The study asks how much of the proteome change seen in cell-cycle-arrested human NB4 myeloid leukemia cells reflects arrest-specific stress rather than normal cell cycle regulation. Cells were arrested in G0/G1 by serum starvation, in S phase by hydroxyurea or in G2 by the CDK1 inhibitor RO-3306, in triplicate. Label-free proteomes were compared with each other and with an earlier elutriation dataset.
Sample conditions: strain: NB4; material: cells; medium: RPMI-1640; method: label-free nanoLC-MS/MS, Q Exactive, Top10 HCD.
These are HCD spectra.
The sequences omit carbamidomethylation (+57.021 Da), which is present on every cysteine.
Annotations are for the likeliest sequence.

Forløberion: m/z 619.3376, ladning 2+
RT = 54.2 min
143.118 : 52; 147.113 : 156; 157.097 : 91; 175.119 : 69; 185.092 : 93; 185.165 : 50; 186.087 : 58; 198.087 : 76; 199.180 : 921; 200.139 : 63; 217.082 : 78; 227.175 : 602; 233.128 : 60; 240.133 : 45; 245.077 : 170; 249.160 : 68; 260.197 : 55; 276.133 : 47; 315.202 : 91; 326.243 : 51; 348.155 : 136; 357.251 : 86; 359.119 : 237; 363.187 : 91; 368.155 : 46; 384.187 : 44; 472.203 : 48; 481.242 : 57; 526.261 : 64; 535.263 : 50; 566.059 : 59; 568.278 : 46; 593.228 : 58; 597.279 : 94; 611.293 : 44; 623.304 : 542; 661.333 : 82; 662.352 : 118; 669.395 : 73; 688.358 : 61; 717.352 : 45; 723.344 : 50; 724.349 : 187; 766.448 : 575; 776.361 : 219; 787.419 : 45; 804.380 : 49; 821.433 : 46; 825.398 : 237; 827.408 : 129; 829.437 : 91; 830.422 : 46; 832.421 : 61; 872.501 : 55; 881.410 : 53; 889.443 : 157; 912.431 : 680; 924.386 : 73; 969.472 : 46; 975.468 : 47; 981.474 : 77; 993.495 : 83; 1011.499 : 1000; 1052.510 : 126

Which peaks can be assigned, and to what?
147.113 y1 +K | 363.187 y3 +SE | 623.304 y5 +PY | 724.349 y6 +T | 825.398 y7 +T | 912.431 y8 +S | 1011.499 y9 +V | 227.175 b2 +LI | 326.243 b3 +V | 993.495 y9-H2O | 199.180 a2 | 217.082 int SE | 348.155 int PYS

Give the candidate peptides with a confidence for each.
LIVSTTPYSEK
Assignment confidence: 0.99

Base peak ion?
The peak at m/z 1011.499 is y9: the last 9 residues (VSTTPYSEK), charge 1+.

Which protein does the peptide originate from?
RuvB-like 2 (RUVBL2, Q9Y230), residues 355 to 365.